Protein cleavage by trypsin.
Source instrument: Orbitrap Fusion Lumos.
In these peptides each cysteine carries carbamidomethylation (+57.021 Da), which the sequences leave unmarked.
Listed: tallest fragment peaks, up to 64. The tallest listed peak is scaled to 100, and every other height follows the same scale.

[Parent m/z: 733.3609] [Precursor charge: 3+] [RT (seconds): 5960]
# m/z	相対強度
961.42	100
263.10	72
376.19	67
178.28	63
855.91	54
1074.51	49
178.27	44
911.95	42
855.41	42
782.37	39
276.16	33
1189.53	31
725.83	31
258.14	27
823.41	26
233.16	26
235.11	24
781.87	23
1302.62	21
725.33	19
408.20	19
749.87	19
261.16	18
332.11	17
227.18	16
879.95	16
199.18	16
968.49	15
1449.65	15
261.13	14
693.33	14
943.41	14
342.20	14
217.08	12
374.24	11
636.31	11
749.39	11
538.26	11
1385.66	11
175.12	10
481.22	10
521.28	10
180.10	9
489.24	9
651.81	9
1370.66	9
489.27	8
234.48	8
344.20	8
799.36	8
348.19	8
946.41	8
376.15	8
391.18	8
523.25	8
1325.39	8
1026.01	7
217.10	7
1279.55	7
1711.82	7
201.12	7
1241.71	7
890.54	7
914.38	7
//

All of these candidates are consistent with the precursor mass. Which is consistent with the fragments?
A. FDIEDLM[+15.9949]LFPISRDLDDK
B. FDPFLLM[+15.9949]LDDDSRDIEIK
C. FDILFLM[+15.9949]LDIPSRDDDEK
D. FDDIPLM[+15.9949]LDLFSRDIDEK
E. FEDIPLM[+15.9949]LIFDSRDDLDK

The answer is C, FDILFLM[+15.9949]LDIPSRDDDEK.

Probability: 0.99
Peak annotations: 276.16 is y2+, 391.18 is y3+, 961.42 is y8+, 481.22 is y8++, 1074.51 is y9+, 1189.53 is y10+, 1302.62 is y11+, 651.81 is y11++, 1449.65 is y12+, 725.33 is y12++, 781.87 is y13++, 855.41 is y14++, 911.95 is y15++, 968.49 is y16++, 1026.01 is y17++, 263.10 is b2+, 376.19 is b3+, 489.27 is b4+, 258.14 is y2-H2O+, 943.41 is y8-H2O+, 1385.66 is y12-CH4SO+, 693.33 is y12-CH4SO++, 749.87 is y13-CH4SO++, 823.41 is y14-CH4SO++, 879.95 is y15-CH4SO++, 235.11 is a2+, 348.19 is a3+, 199.18 is internal-IL-CO, 227.18 is internal-IL, 233.16 is internal-LF-CO, 261.13 is internal-LM[+15.9949], 261.16 is internal-LF, 342.20 is internal-DIL, 374.24 is internal-ILF, 376.15 is internal-M[+15.9949]LD, 408.20 is internal-FLM[+15.9949], 489.24 is internal-LM[+15.9949]LD, 521.28 is internal-LFLM[+15.9949], 725.83 is y12++ isotope, 782.37 is y13++ isotope, 855.91 is y14++ isotope